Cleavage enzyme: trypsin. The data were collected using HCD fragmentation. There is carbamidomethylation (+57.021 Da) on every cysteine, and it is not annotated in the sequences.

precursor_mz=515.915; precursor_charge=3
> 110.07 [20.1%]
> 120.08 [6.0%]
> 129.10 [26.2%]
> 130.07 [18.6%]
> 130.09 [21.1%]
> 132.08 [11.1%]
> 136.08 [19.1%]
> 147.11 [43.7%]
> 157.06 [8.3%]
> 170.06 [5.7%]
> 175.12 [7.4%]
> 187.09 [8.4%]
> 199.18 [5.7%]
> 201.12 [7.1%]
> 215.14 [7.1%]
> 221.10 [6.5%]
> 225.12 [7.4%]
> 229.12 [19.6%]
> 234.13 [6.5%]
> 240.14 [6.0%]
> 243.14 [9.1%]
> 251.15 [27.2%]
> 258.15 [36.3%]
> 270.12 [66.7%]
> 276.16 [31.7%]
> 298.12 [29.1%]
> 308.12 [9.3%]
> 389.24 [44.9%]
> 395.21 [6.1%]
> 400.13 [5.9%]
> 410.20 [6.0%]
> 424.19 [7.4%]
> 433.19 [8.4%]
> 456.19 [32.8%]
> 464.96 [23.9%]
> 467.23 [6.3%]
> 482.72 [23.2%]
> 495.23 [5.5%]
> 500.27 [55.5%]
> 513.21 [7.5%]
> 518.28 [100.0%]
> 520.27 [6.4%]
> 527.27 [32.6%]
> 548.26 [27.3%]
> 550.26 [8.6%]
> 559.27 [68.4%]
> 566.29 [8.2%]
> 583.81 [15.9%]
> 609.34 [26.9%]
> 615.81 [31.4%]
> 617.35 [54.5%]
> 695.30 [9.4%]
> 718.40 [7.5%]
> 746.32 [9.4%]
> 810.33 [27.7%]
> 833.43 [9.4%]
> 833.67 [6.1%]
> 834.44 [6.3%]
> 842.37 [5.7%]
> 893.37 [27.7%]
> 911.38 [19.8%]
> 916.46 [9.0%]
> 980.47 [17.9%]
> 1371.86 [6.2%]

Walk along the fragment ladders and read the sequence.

Precursor neutral mass is 1544.723 Da (m/z 515.915, charge state 3+).

y-ion ladder, read starting at the C-terminus, from H2O plus a proton (19.018):
y1 147.11: +128.09 = K
y2 276.16: +129.05 = E
y3 389.24: +113.08 = L/I
y4 518.28: +129.04 = E
y5 617.35: +99.07 = V
y6 718.40: +101.05 = T
y7 833.43: +115.03 = D
y8 980.47: +147.04 = M(+15.99)
From the end of the y ladder to the whole peptide (MH+): 565.26 = residues left unassigned

Reading, N- to C-terminus: [565.26 Da]M[Oxidation]DTVELEK (unresolved stretches are given as masses). I and L are not distinguished.

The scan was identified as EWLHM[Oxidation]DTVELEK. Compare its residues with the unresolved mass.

EWLH weighs 565.265, for the gap of 565.26.
Whole peptide: calculated 1544.718 Da, measured 1544.723.

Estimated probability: 99%
Ion assignments:
- y1, 147.11
- y2, 276.16
- y3, 389.24
- y4, 518.28
- y5, 617.35
- y6, 718.40
- y7, 833.43
- y8, 980.47
- y9(2+), 559.27
- y10(2+), 615.81
- y1-H2O, 129.10
- y1-NH3, 130.09
- y2-H2O, 258.15
- y2-NH3(2+), 130.07
- y4-H2O, 500.27
- y8-CH4SO, 916.46
- y9-CH4SO(2+), 527.27
- y9-H2O(2+), 550.26
- y10-CH4SO(2+), 583.81
- b2-H2O, 298.12
- b4-H2O, 548.26
- b5-H2O, 695.30
- b6-H2O, 810.33
- b7-H2O, 911.38
- b7-H2O(2+), 456.19
- internal TV, 201.12
- internal EL-CO, 215.14
- internal EL-H2O, 225.12
- internal VE, 229.12
- internal EL, 243.14
- internal LH, 251.15
- internal HM[Oxidation]D, 400.13
- internal LHM[Oxidation]D, 513.21
- imm(H), 110.07